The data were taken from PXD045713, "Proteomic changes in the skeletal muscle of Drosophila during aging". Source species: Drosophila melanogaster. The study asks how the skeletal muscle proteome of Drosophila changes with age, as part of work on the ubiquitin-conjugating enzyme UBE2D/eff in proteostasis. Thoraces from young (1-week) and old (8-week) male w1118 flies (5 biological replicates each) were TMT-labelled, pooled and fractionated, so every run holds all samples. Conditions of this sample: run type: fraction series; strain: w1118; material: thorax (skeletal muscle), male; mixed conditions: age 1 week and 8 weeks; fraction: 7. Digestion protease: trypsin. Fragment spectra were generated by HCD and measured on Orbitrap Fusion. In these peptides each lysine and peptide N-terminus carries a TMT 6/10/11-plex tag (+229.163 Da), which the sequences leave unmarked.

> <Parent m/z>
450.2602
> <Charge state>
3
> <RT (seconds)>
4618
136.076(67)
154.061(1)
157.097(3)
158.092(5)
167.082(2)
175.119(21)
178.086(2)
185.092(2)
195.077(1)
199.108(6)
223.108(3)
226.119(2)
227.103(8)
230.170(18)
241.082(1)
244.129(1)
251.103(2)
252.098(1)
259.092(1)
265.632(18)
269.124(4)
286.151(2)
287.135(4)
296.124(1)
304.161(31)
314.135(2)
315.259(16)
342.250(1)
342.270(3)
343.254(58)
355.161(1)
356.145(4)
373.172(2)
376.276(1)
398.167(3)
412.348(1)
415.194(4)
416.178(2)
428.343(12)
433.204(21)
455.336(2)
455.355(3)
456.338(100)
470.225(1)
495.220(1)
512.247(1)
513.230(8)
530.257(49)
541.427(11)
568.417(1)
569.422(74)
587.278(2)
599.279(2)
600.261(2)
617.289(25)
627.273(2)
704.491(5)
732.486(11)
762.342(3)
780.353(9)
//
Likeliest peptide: LLLYSPEER
Match probability: 99%
Elemental formula: C59[13C]4H102N13[15N]O18
Mass error: -1.0 ppm
Protein: Protein Obscurin (Obsc, A8DYP0)
Location: 3420-3428
Observed mass: 1347.759 Da
Residues whose order the peaks leave open: none
Ions assigned: y1+ = 175.119; y2+ = 304.161; y3+ = 433.204; y4+ = 530.257; y4++ = 265.632; y5+ = 617.289; y6+ = 780.353; b1+ = 343.254; b2+ = 456.338; b3+ = 569.422; b4+ = 732.486; y1-NH3+ = 158.092; y2-H2O+ = 286.151; y2-NH3+ = 287.135; y3-H2O+ = 415.194; y3-NH3+ = 416.178; y4-H2O+ = 512.247; y4-NH3+ = 513.230; y5-H2O+ = 599.279; y5-NH3+ = 600.261; y6-H2O+ = 762.342; a1+ = 315.259; a2+ = 428.343; a3+ = 541.427; a4+ = 704.491; int(SP-CO) = 157.097; int(SP-H2O) = 167.082; int(SP) = 185.092; int(PE-CO) = 199.108; int(YS-CO) = 223.108; int(PE) = 227.103; int(EE-H2O) = 241.082; int(YS) = 251.103; int(EE) = 259.092; int(SPE-H2O) = 296.124; int(SPE) = 314.135; int(PEE) = 356.145; imm(Y) = 136.076; cleaved tag = 230.170